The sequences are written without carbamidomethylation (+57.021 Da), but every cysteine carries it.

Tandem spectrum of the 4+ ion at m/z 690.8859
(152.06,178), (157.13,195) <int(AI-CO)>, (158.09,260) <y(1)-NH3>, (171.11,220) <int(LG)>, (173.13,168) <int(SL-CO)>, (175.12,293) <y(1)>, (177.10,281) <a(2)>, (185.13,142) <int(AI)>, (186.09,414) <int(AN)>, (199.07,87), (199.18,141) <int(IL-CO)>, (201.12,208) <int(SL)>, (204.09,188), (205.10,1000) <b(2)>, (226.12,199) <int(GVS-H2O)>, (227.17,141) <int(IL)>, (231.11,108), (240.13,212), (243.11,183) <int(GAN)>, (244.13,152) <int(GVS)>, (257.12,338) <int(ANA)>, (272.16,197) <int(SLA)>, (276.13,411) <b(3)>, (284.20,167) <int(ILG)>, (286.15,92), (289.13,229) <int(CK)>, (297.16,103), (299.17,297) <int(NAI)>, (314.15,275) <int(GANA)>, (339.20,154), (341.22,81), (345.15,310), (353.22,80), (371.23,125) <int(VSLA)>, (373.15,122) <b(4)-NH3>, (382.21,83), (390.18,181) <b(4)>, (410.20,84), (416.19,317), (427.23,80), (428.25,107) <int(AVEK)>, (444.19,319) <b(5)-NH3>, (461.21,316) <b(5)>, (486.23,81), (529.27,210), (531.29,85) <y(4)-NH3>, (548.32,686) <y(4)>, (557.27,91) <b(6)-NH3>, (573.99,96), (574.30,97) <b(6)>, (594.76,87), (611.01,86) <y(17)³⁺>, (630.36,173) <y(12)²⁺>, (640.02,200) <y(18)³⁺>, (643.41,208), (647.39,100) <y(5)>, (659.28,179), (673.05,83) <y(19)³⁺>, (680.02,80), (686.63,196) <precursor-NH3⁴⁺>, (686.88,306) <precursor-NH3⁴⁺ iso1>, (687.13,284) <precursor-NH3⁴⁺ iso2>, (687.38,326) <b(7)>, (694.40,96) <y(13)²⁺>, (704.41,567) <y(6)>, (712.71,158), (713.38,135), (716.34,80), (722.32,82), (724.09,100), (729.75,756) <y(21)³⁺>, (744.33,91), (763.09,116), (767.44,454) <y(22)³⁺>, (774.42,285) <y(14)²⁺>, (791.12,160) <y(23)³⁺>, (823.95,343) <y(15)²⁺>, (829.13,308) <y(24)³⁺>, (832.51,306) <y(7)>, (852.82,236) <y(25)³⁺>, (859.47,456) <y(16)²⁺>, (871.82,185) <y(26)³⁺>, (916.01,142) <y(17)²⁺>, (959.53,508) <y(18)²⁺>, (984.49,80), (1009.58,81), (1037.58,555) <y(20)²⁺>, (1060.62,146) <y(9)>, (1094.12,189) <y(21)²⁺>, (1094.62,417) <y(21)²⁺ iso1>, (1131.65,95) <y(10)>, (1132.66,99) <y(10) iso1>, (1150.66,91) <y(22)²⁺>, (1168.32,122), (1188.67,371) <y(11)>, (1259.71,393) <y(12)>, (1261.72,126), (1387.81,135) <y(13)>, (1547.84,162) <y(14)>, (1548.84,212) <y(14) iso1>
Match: FGANAILGVSLAVCKAGAVEKGVPLYR
Confidence in the match: very strong, 99%
Molecular formula: C125H206N34O34S
Precursor error: -0.4 ppm
Intensity explained: 80%
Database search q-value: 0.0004
Residues the ladder does not order: V19-E20, P24-Y26

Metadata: Enzyme: trypsin. The method of fragmentation was HCD.